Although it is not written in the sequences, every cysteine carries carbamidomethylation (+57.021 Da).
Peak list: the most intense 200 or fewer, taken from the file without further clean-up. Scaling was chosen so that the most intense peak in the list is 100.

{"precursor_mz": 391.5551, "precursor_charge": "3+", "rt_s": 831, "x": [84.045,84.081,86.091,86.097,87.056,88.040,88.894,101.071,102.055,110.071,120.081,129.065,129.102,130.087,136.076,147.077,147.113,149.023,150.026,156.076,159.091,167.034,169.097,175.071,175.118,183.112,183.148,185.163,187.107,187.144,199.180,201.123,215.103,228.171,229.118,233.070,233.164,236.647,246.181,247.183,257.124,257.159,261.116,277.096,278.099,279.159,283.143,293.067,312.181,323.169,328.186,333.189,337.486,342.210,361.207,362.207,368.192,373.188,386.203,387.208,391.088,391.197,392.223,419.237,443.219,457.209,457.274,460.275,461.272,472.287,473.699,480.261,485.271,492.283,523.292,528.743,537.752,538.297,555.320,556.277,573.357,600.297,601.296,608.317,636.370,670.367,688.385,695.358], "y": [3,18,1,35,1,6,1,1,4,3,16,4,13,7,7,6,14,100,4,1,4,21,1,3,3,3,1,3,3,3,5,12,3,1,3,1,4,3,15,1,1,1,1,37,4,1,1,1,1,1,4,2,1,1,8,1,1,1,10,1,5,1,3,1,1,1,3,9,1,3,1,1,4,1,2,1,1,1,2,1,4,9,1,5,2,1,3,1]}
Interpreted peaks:
147.113	y1
246.181	y2
361.207	y3
460.275	y4
573.357	y5
688.385	y6
257.159	b3
386.203	b4
485.271	b5
600.297	b6
129.102	y1-H2O
130.087	y1-NH3
228.171	y2-H2O
169.097	b2-NH3
368.192	b4-H2O
457.274	a5
328.186	int(VDL)
84.045	immonium E-H2O
84.081	immonium K-NH3
86.097	immonium L/I
88.040	immonium D
102.055	immonium E
247.183	y2 M+1
362.207	y3 M+1
387.208	b4 M+1
601.296	b6 M+1
Best match: KGAEVDLVDVK
Confidence in the match: 99%
PTMs: none | Molecular formula: C51H89N13O18 | Calculated monoisotopic mass: 1171.6449 Da | Precursor mass error: -1.2 ppm | Share of listed intensity explained: 36% | Bonds covered: 8 of 10 | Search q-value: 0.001 | Protein match: Ankyrin repeat and SOCS box protein 1 (ASB1, Q9Y576) | Organism: Homo sapiens | Residues whose order the peaks leave open: K1-A3

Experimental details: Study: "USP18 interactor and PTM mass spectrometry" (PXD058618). Sample: Homo sapiens. Sample conditions: strain: HEK293T; material: cells (immunoprecipitate gel band); extract: anti-FLAG immunoprecipitation. The protein sample was treated with trypsin for digestion. Peptides were fragmented with HCD and the spectra were recorded on Q Exactive HF.